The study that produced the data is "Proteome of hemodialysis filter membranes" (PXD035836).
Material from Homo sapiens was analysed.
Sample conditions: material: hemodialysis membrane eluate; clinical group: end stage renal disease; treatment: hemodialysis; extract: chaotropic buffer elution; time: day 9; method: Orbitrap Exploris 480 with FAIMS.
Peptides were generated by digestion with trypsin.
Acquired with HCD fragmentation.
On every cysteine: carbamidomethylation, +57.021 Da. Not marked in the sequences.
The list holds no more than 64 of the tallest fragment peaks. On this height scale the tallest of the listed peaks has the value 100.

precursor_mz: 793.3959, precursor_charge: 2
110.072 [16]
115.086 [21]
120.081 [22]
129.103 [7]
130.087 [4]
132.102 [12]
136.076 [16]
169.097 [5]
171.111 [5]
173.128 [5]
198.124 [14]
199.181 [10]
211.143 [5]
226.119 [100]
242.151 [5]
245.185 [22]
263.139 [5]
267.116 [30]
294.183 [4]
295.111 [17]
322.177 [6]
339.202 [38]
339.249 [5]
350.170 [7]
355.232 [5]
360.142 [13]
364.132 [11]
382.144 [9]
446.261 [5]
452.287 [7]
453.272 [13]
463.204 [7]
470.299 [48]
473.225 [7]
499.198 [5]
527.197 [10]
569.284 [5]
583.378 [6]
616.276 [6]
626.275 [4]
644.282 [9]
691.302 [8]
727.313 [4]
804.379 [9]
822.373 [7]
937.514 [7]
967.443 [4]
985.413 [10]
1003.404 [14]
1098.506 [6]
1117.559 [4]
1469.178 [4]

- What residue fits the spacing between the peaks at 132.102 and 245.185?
  A residue mass of 113.084, that of leucine or isoleucine (L/I), matches the observed gap of 113.083.

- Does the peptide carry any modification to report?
  The answer is no.

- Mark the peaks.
  132.10 y1+ +I; 245.19 y2+ +L; 470.30 y4+ +PQ; 583.38 y5+ +L; 295.11 b2+ +MY; 382.14 b3+ +S; 644.28 b5+ +YV; 1003.40 b8+ +TEE; 355.23 y3-H2O+; 452.29 y4-H2O+; 453.27 y4-NH3+; 364.13 b3-H2O+; 527.20 b4-H2O+; 626.28 b5-H2O+; 727.31 b6-H2O+; 985.41 b8-H2O+; 267.12 a2+; 616.28 a5+; 339.20 internal LPQ; 350.17 internal SYV; 360.14 internal TEE; 473.23 internal TEEL; 136.08 immonium Y

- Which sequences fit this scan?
  * MYSYVTEELPQLI 0.99